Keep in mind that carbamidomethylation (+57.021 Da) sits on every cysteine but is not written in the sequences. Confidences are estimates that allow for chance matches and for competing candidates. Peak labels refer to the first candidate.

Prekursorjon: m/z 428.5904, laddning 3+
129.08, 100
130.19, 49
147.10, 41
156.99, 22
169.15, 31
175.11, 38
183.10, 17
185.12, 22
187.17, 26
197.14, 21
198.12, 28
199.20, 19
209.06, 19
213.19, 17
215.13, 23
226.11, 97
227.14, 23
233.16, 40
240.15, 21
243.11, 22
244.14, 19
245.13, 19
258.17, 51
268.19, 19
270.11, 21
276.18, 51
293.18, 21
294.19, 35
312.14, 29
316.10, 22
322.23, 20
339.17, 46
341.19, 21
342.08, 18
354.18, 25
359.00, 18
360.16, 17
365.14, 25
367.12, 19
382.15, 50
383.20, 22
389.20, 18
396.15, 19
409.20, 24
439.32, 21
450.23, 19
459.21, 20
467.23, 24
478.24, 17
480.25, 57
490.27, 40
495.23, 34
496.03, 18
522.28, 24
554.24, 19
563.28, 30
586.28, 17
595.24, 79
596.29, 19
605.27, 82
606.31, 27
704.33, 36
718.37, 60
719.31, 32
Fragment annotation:
y1 +K	147.10
y2 +E	276.18
y3 +I	389.20
y4 +T	490.27
y5 +D	605.27
y6 +V	704.33
y7++ +I	409.20
y9++ +PQ	522.28
y10++ +K	586.28
b3 +IKP	339.17
b4 +Q	467.23
y1-H2O	129.08
b3-NH3	322.23
b4-NH3	450.23
a4 or b8-H2O++	439.32
y5 M+1	606.31
Sequences that fit:
- IKPQIVDTIEK, 0.99
Elemental formula: C58H102N14O18; Calculated mass: 1282.7497 Da; Precursor mass error: -0.2 ppm; Share of listed intensity explained: 30%; Bond coverage: 10 of 10; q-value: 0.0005; Source protein: DNA polymerase I (Tery_0546, Q118S8); Protein's organism: Trichodesmium erythraeum; Observed mass: 1282.749 Da

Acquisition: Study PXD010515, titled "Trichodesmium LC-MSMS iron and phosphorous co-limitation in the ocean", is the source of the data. The sample originates from Trichodesmium erythraeum IMS101. Sample conditions: strain: IMS101. Protein digestion was performed with trypsin. Which instrument? Orbitrap Fusion. Fragment m/z values are accurate only to about 0.5.